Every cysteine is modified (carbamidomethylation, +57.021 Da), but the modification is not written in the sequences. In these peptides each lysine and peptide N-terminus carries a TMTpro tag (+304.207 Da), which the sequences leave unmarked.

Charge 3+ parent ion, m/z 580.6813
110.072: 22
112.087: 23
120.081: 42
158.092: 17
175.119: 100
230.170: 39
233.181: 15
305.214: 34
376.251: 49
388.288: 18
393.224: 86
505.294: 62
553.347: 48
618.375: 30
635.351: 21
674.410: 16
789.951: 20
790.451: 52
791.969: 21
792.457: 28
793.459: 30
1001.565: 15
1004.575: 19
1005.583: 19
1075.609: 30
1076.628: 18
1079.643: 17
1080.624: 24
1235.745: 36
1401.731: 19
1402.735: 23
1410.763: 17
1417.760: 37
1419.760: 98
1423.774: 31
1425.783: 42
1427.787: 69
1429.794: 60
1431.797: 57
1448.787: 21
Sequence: AEPAKIEAFR
Confidence: high
Next best: none
Mods: only the fixed ones
Elemental formula: C67[13C]14H132N16[15N]4O21
Calculated monoisotopic mass: 1739.0227 Da
Mass error: -0.4 ppm
Backbone bonds with an ion: 5 of 9
From protein: Phosphoglycerate kinase 1 (PGK1, P00558)
Taxon: Homo sapiens
Fragment ions:
* 112.087 = imm. R-NH3
* 120.081 = imm. F
* 158.092 = y1-NH3
* 175.119 = y1
* 305.214 = intact tag
* 376.251 = b1
* 393.224 = y3
* 505.294 = b2
* 553.347 = b5(2+)
* 618.375 = y8(2+)
* 635.351 = y5
* 674.410 = b7(2+)
* 1235.745 = y8

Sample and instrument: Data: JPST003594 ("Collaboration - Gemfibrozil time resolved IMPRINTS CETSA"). Sample from Homo sapiens. Enzymatic digestion was performed using trypsin. These are HCD spectra acquired on Q Exactive.